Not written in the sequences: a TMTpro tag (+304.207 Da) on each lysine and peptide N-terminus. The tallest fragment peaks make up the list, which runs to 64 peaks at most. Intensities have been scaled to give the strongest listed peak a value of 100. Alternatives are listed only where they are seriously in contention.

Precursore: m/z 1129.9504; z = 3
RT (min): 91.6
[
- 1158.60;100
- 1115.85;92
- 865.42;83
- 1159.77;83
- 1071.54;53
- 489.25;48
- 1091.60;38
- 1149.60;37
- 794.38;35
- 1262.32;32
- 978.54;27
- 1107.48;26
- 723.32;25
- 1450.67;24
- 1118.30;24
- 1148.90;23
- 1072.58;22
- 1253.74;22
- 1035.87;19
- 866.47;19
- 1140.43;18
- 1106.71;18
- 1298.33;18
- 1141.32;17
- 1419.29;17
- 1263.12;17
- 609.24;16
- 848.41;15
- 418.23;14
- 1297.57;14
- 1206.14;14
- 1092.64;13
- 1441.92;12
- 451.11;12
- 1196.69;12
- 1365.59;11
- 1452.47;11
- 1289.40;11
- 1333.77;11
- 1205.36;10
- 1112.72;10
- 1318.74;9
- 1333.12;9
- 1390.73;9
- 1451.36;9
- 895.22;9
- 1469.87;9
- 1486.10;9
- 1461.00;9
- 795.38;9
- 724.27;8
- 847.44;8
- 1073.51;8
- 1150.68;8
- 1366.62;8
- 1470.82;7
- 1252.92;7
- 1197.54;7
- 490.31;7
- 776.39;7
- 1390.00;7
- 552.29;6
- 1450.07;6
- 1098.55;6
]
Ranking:
* LAPPSSTLSPGSAENNGNANILIAANGTK [high]
Elemental formula: C133[13C]14H245N37[15N]4O49
Monoisotopic mass: 3386.8291 Da
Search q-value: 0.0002
Protein: KAT8 regulatory NSL complex subunit 1 (KANSL1, Q7Z3B3)
Protein positions: 22-50
Protein's organism: Homo sapiens
Order taken from the database: P3-L8, P10-E14, N15-A19, N20-I21
Fragment assignments: 418.23 = b1, 451.11 = y1, 489.25 = b2, 490.31 = b2 M+1, 552.29 = y2, 609.24 = y3, 723.32 = y4, 724.27 = y4 M+1, 776.39 = y5-H2O, 794.38 = y5, 795.38 = y5 M+1, 847.44 = y6-H2O, 848.41 = y6-NH3 or b15-H2O 2+, 865.42 = y6, 866.47 = y6 M+1, 895.22 = y15 2+, 978.54 = y7, 1071.54 = b8, 1072.58 = b8 M+1, 1091.60 = y8, 1106.71 = y20-H2O 2+, 1115.85 = y20 2+, 1148.90 = b21 2+, 1158.60 = b9, 1159.77 = b9 M+1, 1196.69 = b22-H2O 2+, 1262.32 = b23 2+, 1297.57 = b24 2+, 1318.74 = y10, 1333.12 = b25 2+, 1450.67 = y27 2+, 1486.10 = y28 2+

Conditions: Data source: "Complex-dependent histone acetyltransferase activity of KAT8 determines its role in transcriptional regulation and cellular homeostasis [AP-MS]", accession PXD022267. Organism of origin: Homo sapiens. Protease: trypsin. Spectra from Orbitrap Fusion Lumos, fragmentation method CID. Fragments were measured at unit resolution, so match them within 0.5 m/z.